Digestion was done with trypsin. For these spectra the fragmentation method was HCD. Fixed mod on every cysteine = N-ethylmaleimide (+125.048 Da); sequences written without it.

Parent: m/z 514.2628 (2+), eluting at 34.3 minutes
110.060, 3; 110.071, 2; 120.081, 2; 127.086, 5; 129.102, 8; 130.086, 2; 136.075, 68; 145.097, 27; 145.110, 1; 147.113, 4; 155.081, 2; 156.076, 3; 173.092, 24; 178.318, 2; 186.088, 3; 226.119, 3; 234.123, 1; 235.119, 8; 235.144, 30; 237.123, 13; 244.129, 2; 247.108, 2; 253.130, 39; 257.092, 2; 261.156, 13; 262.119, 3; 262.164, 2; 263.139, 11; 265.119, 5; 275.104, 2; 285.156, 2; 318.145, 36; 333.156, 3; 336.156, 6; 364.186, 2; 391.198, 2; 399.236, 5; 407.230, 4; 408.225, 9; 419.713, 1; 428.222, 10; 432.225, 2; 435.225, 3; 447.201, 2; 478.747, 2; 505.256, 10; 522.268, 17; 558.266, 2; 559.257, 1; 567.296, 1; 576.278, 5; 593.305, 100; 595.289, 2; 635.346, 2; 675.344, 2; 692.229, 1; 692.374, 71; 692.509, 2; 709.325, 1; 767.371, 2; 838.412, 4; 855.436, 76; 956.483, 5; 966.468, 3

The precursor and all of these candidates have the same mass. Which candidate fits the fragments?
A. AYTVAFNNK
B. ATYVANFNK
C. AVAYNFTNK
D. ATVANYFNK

B, i.e. ATYVANFNK. Per candidate, the matched b and y ions number 10 for A, 14 for B, 5 for C and 9 for D.

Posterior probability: 0.99
Assigned peaks: imm(F) at 120.08; y1-H2O at 129.10; y1-NH3 at 130.09; imm(Y) at 136.08; a2 at 145.10; y1 at 147.11; b2-H2O at 155.08; b2 at 173.09; internal-AN at 186.09; internal-NF-CO at 234.12; internal-YV-CO at 235.14; internal-TY-CO at 237.12; y2-NH3 at 244.13; internal-TY-H2O at 247.11; y2 at 261.16; internal-NF at 262.12; internal-YV at 263.14; internal-TY at 265.12; internal-VAN at 285.16; b3-H2O at 318.15; internal-ANF at 333.16; b3 at 336.16; internal-TYV at 364.19; y3-NH3 at 391.20; a4 at 407.23; y3 at 408.23; y7-NH3++ at 419.71; y7++ at 428.22; internal-VANF at 432.23; b4 at 435.23; internal-ANFN at 447.20; y8++ at 478.75; parent-H2O++ at 505.26; y4 at 522.27; y5-NH3 at 576.28; y5 at 593.31; y6-NH3 at 675.34; y6 at 692.37; b7 at 767.37; y7-NH3 at 838.41; y7 at 855.44; y8 at 956.48